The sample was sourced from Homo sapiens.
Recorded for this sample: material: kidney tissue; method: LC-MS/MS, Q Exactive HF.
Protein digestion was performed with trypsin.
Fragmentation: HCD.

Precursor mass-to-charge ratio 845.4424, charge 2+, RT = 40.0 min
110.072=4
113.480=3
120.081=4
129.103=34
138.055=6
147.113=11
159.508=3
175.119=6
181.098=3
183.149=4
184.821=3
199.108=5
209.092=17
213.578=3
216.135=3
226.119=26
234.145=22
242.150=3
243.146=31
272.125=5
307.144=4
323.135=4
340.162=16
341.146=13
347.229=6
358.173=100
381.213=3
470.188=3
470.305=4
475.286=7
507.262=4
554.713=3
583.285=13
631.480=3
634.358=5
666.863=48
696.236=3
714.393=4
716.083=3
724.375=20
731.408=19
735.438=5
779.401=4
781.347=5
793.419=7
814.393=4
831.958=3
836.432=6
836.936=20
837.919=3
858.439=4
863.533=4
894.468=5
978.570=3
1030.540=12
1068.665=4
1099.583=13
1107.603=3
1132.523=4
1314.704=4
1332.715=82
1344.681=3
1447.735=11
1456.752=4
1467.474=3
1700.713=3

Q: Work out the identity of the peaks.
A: 147.113 y1 +K, 234.145 y2 +S, 347.229 y3 +I, 475.286 y4 +Q, 735.438 y6 +FI, 863.533 y7 +K, 978.570 y8 +D, 1107.603 y9 +E, 1332.715 y12 +PGA, 666.863 y12(2+), 1447.735 y13 +D, 724.375 y13(2+), 243.146 b2 +NK, 358.173 b3 +D, 583.285 b6 +PGA, 1456.752 b13, 129.103 y1-18, 216.135 y2-18, 1314.704 y12-18, 226.119 b2-17, 340.162 b3-18, 341.146 b3-17, 836.432 parent-18(2+), 836.936 parent-17(2+), 242.150 int IQ, 470.188 int PGAED, 120.081 F immonium

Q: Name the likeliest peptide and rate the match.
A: NKDPGAEDKFIQISK (prob. 0.99)

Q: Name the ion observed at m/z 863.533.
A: The ion y7 gives the peak at m/z 863.533; it corresponds to the last 7 residues (KFIQISK), charge 1+.

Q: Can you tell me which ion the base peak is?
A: For m/z 358.173, the assignment is b3: the first 3 residues (NKD), charge 1+.

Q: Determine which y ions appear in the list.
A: y1, y2, y3, y4, y6, y7, y8, y9, y12 and y13.

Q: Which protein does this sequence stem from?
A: DnaJ homolog subfamily C member 16 (DNAJC16, Q9Y2G8), residues 61 to 75.